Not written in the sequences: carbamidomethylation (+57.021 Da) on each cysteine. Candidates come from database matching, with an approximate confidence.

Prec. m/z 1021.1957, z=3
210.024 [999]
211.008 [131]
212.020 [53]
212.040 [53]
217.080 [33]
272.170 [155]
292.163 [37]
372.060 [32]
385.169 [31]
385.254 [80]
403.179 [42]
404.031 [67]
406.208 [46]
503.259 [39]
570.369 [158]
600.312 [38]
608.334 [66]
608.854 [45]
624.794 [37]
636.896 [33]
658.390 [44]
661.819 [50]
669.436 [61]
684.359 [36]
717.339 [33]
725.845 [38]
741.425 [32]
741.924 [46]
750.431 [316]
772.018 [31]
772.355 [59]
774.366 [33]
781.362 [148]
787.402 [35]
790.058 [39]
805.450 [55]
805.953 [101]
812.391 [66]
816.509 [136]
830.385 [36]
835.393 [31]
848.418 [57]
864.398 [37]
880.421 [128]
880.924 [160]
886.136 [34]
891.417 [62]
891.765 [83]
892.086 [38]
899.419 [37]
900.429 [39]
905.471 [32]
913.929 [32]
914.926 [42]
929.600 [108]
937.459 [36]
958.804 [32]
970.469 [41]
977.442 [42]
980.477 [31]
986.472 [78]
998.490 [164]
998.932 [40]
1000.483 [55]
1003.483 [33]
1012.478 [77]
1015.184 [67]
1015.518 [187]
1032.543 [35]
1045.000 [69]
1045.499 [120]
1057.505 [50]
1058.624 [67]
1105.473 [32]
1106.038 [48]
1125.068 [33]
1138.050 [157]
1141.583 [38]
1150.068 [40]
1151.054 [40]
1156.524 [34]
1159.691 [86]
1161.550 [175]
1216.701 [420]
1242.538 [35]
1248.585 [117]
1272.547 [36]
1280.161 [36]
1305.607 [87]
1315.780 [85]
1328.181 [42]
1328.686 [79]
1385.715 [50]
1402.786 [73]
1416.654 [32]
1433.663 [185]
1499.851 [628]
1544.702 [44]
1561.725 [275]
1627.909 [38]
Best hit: KYGGPPPDSVYSGQQPSVGTEIFVGKIPR isolated at M+1
Estimated confidence: 0.85
Modifications: none
Theoretical neutral mass: 3059.5716 Da
Share of listed intensity explained: 57%
Bond coverage: 23 of 28
Order not shown by the fragments: K1-Y2, P7-D8, G25-K26, P28-R29
Fragment ions: {"272.170": "y2", "385.254": "y3", "570.369": "y5", "669.436": "y6", "816.509": "y7", "929.600": "y8", "1058.624": "y9", "1159.691": "y10", "1216.701": "y11", "608.854": "y11^2", "1315.780": "y12", "658.390": "y12^2", "1402.786": "y13", "1499.851": "y14", "750.431": "y14^2", "1627.909": "y15", "1328.181": "y25^2", "292.163": "b2", "406.208": "b4", "503.259": "b5", "600.312": "b6", "812.391": "b8", "899.419": "b9", "998.490": "b10", "1161.550": "b11", "1248.585": "b12", "624.794": "b12^2", "1305.607": "b13", "1433.663": "b14", "717.339": "b14^2", "1561.725": "b15", "781.362": "b15^2", "741.425": "y14-H2O^2", "741.924": "y14-NH3^2", "805.450": "y15-H2O^2", "805.953": "y15-NH3^2", "980.477": "b10-H2O", "1416.654": "b14-NH3", "1544.702": "b15-NH3", "772.355": "b15-H2O^2", "864.398": "b17-H2O^2", "913.929": "b18-H2O^2", "1057.505": "b21-H2O^2", "1015.184": "p-NH3^3", "900.429": "b9 isotope", "1015.518": "p-NH3^3 isotope", "1328.686": "y25^2 isotope"}

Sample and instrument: Organisms in this study: Homo sapiens and Mus musculus. The proteins were cleaved with trypsin. Mass spectrometer used: Q Exactive.